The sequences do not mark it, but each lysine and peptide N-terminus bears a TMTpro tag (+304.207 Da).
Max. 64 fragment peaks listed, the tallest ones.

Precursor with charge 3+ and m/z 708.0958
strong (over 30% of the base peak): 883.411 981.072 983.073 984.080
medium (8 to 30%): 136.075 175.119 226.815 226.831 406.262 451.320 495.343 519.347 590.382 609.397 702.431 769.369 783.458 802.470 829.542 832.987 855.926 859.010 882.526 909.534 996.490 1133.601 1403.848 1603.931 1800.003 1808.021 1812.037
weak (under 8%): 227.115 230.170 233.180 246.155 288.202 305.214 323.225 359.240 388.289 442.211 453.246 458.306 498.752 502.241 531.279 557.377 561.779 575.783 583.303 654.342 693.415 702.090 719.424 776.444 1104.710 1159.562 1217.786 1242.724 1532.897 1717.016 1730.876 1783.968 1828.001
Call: TIAEGELDKVVLAR, very strong
Modifications: only the fixed ones | Molecular formula: C82[13C]14H166N20[15N]4O28 | Monoisotopic mass: 2121.2654 Da | Precursor error: +0.1 ppm | Bond coverage: 13 of 13
Assigned peaks:
175.119	y(1)
246.155	y(2)
305.214	cleaved tag
359.240	y(3)
406.262	b(1)
458.306	y(4)
495.343	y(6)^2
519.347	b(2)
557.377	y(5)
590.382	b(3)
609.397	y(8)^2
702.090	precursor-18^3
702.431	y(10)^2
719.424	b(4)
776.444	b(5)
783.458	b(9)^2
802.470	y(12)^2
832.987	b(10)^2
859.010	y(13)^2
882.526	b(11)^2
1104.710	y(7)
1133.601	b(8)
1217.786	y(8)
1403.848	y(10)
1532.897	y(11)
1603.931	y(12)
1717.016	y(13)

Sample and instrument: For digestion, trypsin was used. Acquisition was done on Orbitrap Fusion Lumos.